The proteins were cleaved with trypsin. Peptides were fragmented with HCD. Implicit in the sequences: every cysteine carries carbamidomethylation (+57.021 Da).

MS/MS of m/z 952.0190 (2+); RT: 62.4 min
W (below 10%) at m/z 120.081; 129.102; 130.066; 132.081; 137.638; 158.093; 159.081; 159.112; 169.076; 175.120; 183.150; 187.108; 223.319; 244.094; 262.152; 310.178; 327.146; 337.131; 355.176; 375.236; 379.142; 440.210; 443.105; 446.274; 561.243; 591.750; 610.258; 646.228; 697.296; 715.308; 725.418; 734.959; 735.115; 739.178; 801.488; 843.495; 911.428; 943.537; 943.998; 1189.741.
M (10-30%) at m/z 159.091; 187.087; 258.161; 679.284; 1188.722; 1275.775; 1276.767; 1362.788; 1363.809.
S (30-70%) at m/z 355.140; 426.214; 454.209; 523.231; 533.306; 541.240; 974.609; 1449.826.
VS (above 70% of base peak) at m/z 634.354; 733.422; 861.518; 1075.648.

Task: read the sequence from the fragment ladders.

For the precursor at m/z 952.0190 in charge state 2+, the neutral mass is 1902.023 Da.

y ladder, read from the C-terminal end, beginning with water plus a proton (19.018):
y1 175.120: +156.102 = R
y2 262.152: +87.032 = S
y3 375.236: +113.084 = L/I
y4 446.274: +71.038 = A
y5 533.306: +87.032 = S
y6 634.354: +101.048 = T
y7 733.422: +99.068 = V
y8 861.518: +128.096 = K
y9 974.609: +113.091 = L/I
y10 1075.648: +101.039 = T
y11 1188.722: +113.074 = L/I
y13 1362.788: +174.066 = possibly S + S
y14 1449.826: +87.038 = S
Subtracting the last y ion from MH+: 453.20 = a gap, not read here

Beginning at a proton (1.007), read the b ions from the N-terminus:
b? 355.140: +354.133 = a gap, not read here
b? 454.209: +99.069 = V
b? 541.240: +87.031 = S
b? 715.308: +174.068 = possibly S + S

So far the sequence reads {354.133}VS{174.068}LTLKVTSALSR, with masses in place of the unread parts. I and L are not distinguished.

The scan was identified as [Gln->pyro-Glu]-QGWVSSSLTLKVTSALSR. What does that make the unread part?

354.133: [Gln->pyro-Glu]-QGW, 354.133 by calculation
174.068: SS, 174.064 by calculation
Calculated mass 1902.021 Da; observed 1902.023 Da.

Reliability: firm
Fragment ions: 158.093 y1-NH3, 159.091 imm W, 159.112 int(VS-CO), 175.120 y1, 187.108 int(VS), 262.152 y2, 327.146 a3, 337.131 b3-H2O, 355.140 b3, 375.236 y3, 426.214 a4, 446.274 y4, 454.209 b4, 523.231 b5-H2O, 533.306 y5, 541.240 b5, 610.258 b6-H2O, 634.354 y6, 697.296 b7-H2O, 715.308 b7, 725.418 y14++, 733.422 y7, 843.495 y8-H2O, 861.518 y8, 911.428 b9-H2O, 974.609 y9, 1075.648 y10, 1188.722 y11, 1275.775 y12, 1362.788 y13, 1449.826 y14